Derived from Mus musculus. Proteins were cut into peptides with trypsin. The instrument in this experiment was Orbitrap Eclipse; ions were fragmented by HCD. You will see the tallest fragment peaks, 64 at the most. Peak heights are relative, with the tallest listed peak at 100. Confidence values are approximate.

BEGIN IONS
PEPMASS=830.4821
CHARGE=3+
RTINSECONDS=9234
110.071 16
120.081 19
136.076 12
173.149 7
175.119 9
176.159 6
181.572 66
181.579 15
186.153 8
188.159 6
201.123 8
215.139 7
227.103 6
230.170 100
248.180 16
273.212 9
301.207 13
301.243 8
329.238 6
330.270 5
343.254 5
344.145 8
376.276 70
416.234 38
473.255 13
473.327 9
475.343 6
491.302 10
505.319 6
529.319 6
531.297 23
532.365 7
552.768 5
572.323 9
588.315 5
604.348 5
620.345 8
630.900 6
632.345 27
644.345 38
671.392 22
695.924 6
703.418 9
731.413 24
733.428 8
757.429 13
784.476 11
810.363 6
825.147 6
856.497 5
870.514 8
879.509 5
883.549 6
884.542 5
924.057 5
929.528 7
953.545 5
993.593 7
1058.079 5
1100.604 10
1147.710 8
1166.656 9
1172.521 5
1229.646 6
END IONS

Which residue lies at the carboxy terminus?
Residue: lysine (K).

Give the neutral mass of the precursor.
Neutral mass = 3 × (m/z − 1.00728) = 2488.424 Da.

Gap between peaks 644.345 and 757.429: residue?
A residue mass of 113.084, that of leucine or isoleucine (L/I), matches the observed gap of 113.084.

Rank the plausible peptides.
#1 (tmt)-ADIDLLTEEIGK(tmt)LEDK(tmt), secure, 99%

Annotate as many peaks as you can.
376.276 is y1+, 491.302 is y2+, 620.345 is y3+, 733.428 is y4+, 1147.710 is y6+, 630.900 is y7++, 301.207 is b1+, 416.234 is b2+, 529.319 is b3+, 644.345 is b4+, 757.429 is b5+, 870.514 is b6+, 1100.604 is b8+, 1229.646 is b9+, 953.545 is b7-H2O+, 273.212 is a1+, 344.145 is DID internal, 230.170 is intact tag

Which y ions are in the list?
y1, y2, y3, y4, y6 and y7.

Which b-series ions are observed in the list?
b1, b2, b3, b4, b5, b6, b8 and b9.